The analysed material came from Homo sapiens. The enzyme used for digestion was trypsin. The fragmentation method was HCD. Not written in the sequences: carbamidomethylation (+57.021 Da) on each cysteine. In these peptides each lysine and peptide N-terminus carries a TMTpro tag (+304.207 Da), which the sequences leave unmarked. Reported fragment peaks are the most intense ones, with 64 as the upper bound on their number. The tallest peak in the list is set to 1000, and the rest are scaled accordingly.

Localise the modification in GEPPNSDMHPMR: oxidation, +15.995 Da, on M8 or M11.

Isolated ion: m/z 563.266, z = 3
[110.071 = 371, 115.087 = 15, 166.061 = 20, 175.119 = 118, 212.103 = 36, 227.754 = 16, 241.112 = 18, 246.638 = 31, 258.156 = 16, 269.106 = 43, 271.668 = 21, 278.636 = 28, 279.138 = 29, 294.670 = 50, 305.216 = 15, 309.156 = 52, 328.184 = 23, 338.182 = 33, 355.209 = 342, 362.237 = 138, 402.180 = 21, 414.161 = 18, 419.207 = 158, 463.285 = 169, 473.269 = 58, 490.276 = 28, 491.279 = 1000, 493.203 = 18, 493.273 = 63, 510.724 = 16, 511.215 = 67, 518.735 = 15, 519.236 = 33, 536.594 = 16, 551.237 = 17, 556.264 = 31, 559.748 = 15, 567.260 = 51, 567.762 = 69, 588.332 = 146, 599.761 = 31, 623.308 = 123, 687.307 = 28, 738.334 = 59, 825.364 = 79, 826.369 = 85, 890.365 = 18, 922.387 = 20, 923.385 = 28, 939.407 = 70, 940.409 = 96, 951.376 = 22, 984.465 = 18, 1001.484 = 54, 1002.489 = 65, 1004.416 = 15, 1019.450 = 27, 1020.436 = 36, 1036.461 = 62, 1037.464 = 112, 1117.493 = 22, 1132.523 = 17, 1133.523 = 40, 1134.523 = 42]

ion(s): y(4)++ at 278.636, y(3)+ at 419.207 and y(4)+ at 556.264 | fits: M11 | does not fit: M8. The position is M11, as in GEPPNSDMHPM[+15.9949]R.

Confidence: 99%
Interpreted peaks: 175.119 y(1)+; 419.207 y(3)+; 556.264 y(4)+; 278.636 y(4)++; 687.307 y(5)+; 362.237 b(1)+; 491.279 b(2)+; 588.332 b(3)+; 1001.484 b(7)+; 1132.523 b(8)+; 258.156 y(2)-CH4SO+; 355.209 y(3)-CH4SO+; 402.180 y(3)-NH3+; 246.638 y(4)-CH4SO++; 623.308 y(5)-CH4SO+; 738.334 y(6)-CH4SO+; 825.364 y(7)-CH4SO+; 939.407 y(8)-CH4SO+; 493.203 y(8)-H2O++; 1036.461 y(9)-CH4SO+; 473.269 b(2)-H2O+; 984.465 b(7)-NH3+; 463.285 a(2)+; 212.103 int PN; 241.112 int MH-CO; 269.106 int MH; 309.156 int PPN; 414.161 int PNSD; 511.215 int PPNSD; 110.071 H immonium; 305.216 intact tag; 1002.489 b(7)+ M+1